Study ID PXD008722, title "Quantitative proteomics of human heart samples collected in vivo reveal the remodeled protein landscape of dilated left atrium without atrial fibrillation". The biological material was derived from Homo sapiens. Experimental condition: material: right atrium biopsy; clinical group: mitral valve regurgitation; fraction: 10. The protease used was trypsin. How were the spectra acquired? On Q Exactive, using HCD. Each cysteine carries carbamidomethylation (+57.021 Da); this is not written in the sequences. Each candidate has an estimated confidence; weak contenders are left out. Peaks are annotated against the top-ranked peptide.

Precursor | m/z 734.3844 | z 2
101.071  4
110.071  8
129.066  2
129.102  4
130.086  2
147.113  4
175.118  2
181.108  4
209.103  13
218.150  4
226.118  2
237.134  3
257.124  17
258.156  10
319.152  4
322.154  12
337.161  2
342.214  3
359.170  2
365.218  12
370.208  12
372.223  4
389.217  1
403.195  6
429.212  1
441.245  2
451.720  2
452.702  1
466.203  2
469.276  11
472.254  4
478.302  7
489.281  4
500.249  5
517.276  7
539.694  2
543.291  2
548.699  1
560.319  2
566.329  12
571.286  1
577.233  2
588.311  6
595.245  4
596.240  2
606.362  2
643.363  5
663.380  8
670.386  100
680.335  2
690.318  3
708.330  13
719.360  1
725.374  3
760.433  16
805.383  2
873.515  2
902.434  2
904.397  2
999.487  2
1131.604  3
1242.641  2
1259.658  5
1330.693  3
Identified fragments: y1 147.11; y3 372.22; y4 469.28; y5 566.33; y6 663.38; y7 760.43; y8 873.52; y10 1131.60; y11 1259.66; y12 1330.69; b2 209.10; b3 337.16; b4 466.20; b5 595.25; b6 708.33; b7 805.38; b7++ 403.20; b8 902.43; b8++ 451.72; b9 999.49; b9++ 500.25; y1-H2O 129.10; y1-NH3 130.09; y11-NH3 1242.64; b3-H2O 319.15; b5-H2O 577.23; b6-H2O 690.32; a2 181.11; a6 680.34; p-H2O++ 725.37; internal PPPP 389.22; internal PPPPQ 517.28; imm(Q) 101.07; imm(H) 110.07
Proposed peptide: HAQEELPPPPPQK - 0.99
Modifications: none
Calculated monoisotopic mass: 1466.7518 Da
Mass error: +1.7 ppm
Bond coverage: 11 of 12
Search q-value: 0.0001
Protein: Dystrophin (DMD, P11532)
Protein positions: 698-710
Precursor neutral mass: 1466.754 Da
Residues whose order the peaks leave open: P11-Q12